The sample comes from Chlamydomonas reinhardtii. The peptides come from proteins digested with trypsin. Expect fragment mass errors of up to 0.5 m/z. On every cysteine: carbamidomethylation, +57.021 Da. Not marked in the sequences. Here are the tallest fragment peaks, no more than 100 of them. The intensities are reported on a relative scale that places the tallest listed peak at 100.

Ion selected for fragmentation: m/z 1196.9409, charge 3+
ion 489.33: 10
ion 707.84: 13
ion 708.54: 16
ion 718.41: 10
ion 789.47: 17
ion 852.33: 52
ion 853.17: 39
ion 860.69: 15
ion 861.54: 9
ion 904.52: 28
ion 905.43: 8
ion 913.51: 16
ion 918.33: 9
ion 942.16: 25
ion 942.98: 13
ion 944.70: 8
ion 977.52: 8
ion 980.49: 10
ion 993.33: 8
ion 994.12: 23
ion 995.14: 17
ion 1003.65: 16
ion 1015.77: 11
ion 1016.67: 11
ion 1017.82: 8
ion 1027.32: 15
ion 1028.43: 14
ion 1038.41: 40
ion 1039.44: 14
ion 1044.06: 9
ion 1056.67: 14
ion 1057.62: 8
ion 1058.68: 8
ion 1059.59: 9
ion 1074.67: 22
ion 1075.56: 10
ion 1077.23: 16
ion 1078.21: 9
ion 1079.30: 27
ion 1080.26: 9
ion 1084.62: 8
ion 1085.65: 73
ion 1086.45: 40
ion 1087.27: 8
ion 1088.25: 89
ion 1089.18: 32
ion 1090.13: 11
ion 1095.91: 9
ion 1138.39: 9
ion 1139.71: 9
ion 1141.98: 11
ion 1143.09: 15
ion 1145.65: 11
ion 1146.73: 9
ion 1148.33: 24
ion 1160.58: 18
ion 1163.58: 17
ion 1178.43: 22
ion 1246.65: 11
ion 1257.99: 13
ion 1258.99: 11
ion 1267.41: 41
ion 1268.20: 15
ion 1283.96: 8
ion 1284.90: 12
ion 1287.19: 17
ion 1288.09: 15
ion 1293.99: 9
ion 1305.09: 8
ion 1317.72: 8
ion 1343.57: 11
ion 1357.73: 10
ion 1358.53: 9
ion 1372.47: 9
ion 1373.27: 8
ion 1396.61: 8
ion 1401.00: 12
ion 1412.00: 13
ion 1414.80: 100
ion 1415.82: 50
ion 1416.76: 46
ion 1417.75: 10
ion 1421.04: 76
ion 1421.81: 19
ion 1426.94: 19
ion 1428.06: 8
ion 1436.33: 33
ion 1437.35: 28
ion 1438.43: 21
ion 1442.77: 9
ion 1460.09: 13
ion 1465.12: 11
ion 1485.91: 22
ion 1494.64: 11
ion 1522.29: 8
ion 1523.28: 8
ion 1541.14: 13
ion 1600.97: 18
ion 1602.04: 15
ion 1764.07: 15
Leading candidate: TLEEEFPPLPGSKPVAAPATAAPATAAVDAGGDTGGVR
P(correct): 99%
Alternatives: none
Molecular formula: C157H250N42O54; Error: -2.8 ppm; Share of listed intensity explained: 36%; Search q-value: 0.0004; Protein match: Btz domain-containing protein (CHLRE_10g456700v5, A0A2K3DBK7); Position in protein: 428-465; Organism: Chlamydomonas reinhardtii
Marked peaks: 489.33 = y5, 718.41 = y8 +GGD, 789.47 = y9 +A, 904.52 = y10 +D, 1003.65 = y11 +V, 1074.67 = y12 +A, 1145.65 = y13 +A, 1246.65 = y14 +T, 1317.72 = y15 +A, 1414.80 = y16 +P, 1485.91 = y17 +A, 913.51 = y21^2, 1267.41 = y29^2, 1372.47 = y31^2 +PL, 1421.04 = y32^2 +P, 1494.64 = y33^2 +F, 1056.67 = b9, 1764.07 = b17, 1088.25 = b22^2, 1293.99 = b27^2, 1343.57 = b28^2 +V, 1401.00 = b29^2 +D, 1436.33 = b30^2 +A, 1465.12 = b31^2 +G, 905.43 = y10 isotope, 1075.56 = y12 isotope, 1415.82 = y16 isotope